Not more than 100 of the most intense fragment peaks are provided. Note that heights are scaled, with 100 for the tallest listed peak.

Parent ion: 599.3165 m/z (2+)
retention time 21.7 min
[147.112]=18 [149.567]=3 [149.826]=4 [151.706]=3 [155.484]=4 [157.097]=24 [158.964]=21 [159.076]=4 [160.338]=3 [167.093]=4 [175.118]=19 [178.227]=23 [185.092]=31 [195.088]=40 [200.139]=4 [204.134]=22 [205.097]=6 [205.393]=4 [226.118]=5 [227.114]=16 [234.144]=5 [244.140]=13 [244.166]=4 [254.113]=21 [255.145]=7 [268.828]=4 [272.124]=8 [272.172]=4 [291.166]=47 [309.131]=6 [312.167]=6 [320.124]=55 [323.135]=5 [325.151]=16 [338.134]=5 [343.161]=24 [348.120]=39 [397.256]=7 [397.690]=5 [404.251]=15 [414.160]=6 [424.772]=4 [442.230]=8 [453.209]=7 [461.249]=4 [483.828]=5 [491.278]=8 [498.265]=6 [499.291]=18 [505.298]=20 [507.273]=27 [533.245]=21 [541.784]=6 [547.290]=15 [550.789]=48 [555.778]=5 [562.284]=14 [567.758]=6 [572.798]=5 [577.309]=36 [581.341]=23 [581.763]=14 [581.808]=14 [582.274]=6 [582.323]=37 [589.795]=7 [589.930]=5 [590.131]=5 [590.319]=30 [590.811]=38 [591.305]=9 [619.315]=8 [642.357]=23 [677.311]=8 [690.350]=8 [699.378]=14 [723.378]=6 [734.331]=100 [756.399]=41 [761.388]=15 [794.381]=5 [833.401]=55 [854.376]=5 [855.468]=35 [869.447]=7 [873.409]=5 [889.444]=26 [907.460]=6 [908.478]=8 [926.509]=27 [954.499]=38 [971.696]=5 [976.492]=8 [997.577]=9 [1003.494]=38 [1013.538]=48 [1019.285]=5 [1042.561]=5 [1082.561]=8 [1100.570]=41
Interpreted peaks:
  147.112 y1 +K
  204.134 y2 +G
  291.166 y3 +S
  404.251 y4 +I
  505.298 y5 +T
  642.357 y6 +H
  756.399 y7 +N
  855.468 y8 +V
  926.509 y9 +A
  1013.538 y10 +S
  507.273 y10++
  1100.570 y11 +S
  550.789 y11++
  185.092 b2 +PS
  272.124 b3 +S
  343.161 b4 +A
  442.230 b5 +V
  794.381 b8 +NHT
  397.690 b8++
  907.460 b9 +I
  498.265 y10-H2O++
  1082.561 y11-H2O
  541.784 y11-H2O++
  254.113 b3-H2O
  325.151 b4-H2O
  976.492 b10-H2O
  157.097 a2
  159.076 SA internal
Sequence: PSSAVNHTISGK 99%
Molecular formula: C50H84N16O18 | Precursor mass error: +2.9 ppm | Intensity explained: 37% | Cleavages seen: 11 of 11 | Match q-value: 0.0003 | Organism: Mus musculus | Precursor neutral mass: 1196.618 Da

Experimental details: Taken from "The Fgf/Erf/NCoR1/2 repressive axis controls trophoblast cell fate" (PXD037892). The sample originates from Mus musculus. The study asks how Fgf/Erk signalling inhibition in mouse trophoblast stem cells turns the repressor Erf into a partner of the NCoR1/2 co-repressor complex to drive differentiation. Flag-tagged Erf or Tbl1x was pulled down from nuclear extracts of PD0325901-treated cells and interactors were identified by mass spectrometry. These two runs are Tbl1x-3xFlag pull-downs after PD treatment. Sample conditions: strain: TSGFP trophoblast stem cell line; material: trophoblast stem cells; genotype: Tbl1x-3xFlag overexpression; treatment: PD0325901; dose: 3 µM; extract: anti-FLAG co-immunoprecipitation of nuclear extract, on-bead digest; method: Orbitrap Fusion Lumos. Proteins were cut into peptides with trypsin. Fragmentation: HCD.